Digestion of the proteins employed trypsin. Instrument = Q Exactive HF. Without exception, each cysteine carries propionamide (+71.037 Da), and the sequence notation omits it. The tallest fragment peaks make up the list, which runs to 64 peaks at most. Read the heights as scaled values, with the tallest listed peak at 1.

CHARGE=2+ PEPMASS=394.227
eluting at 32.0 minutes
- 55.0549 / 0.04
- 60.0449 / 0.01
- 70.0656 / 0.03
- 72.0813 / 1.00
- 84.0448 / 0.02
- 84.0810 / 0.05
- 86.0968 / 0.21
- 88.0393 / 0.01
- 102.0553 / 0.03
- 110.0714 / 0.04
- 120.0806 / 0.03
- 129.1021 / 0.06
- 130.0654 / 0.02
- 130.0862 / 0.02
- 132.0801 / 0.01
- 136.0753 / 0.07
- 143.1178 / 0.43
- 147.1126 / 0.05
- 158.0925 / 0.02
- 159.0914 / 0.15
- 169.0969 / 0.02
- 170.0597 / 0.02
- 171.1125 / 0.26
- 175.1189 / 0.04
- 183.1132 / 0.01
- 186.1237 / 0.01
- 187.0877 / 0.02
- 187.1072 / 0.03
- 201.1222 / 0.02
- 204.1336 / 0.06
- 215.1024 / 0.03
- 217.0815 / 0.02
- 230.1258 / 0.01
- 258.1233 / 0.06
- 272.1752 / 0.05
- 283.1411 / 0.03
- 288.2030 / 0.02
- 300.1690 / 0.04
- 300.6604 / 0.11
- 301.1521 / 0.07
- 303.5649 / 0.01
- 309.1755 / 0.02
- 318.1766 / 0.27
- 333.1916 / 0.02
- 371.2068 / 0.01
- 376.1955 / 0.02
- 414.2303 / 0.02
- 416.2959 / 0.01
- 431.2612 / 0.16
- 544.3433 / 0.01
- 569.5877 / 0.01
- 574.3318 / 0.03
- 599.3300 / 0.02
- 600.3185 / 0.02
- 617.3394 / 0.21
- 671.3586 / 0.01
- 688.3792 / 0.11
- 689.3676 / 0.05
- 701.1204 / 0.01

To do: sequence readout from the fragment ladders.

At charge 2+, a precursor m/z of 394.227 gives a neutral mass of 786.439 Da.

Reading from the C-terminal end, the y series starts at water plus a proton (19.018):
y1 147.1126: +128.0948 = K
y2 204.1336: +57.0210 = G
y3 318.1766: +114.0430 = N
y4 431.2612: +113.0846 = L/I
y5 617.3394: +186.0782 = W
y6 688.3792: +71.0398 = A
What remains between the final y ion and the whole peptide (MH+)? 99.07 = V

Peptide: VAWINGK | calculated mass: 786.439 Da. Caveat: nothing in these steps tells L from I.

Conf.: secure, 99%
Labelled peaks:
* 147.1126 = y1
* 204.1336 = y2
* 318.1766 = y3
* 431.2612 = y4
* 617.3394 = y5
* 309.1755 = y5²⁺
* 688.3792 = y6
* 171.1125 = b2
* 129.1021 = y1-H2O
* 130.0862 = y1-NH3
* 186.1237 = y2-H2O
* 187.1072 = y2-NH3
* 301.1521 = y3-NH3
* 414.2303 = y4-NH3
* 600.3185 = y5-NH3
* 300.6604 = y5-NH3²⁺
* 143.1178 = a2
* 258.1233 = int AW
* 272.1752 = int WI-CO
* 300.1690 = int WI
* 371.2068 = int AWI
* 72.0813 = immonium V
* 84.0810 = immonium K-NH3
* 86.0968 = immonium L/I
* 159.0914 = immonium W